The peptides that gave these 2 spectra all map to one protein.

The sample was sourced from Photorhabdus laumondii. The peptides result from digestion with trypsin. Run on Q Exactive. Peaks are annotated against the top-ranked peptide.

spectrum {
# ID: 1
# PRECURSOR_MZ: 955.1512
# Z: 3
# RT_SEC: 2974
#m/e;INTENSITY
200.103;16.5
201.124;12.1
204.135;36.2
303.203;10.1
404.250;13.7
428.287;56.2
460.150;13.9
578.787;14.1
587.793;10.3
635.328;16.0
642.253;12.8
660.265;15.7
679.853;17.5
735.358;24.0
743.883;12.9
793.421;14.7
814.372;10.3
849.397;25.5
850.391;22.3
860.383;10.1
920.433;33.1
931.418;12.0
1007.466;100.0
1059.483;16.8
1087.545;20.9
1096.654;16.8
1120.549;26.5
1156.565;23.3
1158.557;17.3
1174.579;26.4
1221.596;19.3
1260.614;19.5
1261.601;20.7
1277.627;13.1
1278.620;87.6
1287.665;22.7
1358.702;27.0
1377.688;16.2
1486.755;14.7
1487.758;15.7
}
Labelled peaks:
int(AQ) 200.103
int(LS) 201.124
y2 204.135
y3 303.203
y4 404.250
b4 428.287
int(PC[+57.0215]SD) 460.150
b11-H2O++ 578.787
b11++ 587.793
b12-H2O++ 635.328
int(PC[+57.0215]SDSI) 660.265
b13++ 679.853
y7 735.358
b14++ 743.883
b15++ 793.421
y8 849.397
y8 isotope 850.391
y9 920.433
y10 1007.466
b10 1087.545
y11 1120.549
b11-H2O 1156.565
b11 1174.579
y12 1221.596
y13-H2O 1260.614
y13-NH3 1261.601
y13 1278.620
b12 1287.665
b13 1358.702
y14 1377.688
b14 1486.755
b14 isotope 1487.758
Leading candidate: KLSVPC[+57.0215]SDSISIAQVGTISANSDETVGK, 0.99

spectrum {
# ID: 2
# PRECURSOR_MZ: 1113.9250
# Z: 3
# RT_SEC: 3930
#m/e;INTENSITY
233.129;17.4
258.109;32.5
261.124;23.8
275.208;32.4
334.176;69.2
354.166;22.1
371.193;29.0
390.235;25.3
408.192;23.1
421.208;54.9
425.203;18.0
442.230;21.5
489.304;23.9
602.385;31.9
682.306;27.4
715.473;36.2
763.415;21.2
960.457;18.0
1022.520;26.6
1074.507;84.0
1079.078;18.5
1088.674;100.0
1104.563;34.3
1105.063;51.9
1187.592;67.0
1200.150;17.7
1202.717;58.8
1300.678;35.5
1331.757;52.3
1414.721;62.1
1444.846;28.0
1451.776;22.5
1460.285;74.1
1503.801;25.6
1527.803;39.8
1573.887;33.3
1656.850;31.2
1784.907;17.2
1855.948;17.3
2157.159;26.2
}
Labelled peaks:
int(PY-CO) 233.129
int(PY) 261.124
y2 275.208
b3 334.176
y3 390.235
int(PYF) 408.192
b4 421.208
y4 489.304
y5 602.385
y6 715.473
int(PYFINK) 763.415
y19++ 1079.078
y9 1088.674
y21++ 1200.150
y10 1202.717
y11 1331.757
y12 1444.846
y25-NH3++ 1451.776
y25++ 1460.285
y26++ 1503.801
y13 1573.887
y19 2157.159
Leading candidate: GYLSPYFINKPENGSVELENPYILLVDKK, 0.99

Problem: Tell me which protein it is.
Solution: Chaperonin GroEL (groEL, Q7MAZ7).

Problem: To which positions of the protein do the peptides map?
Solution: KLSVPCSDSISIAQVGTISANSDETVGK (133-160), GYLSPYFINKPENGSVELENPYILLVDKK (198-226).

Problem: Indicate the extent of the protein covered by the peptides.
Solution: 57 of 548 residues covered (10%).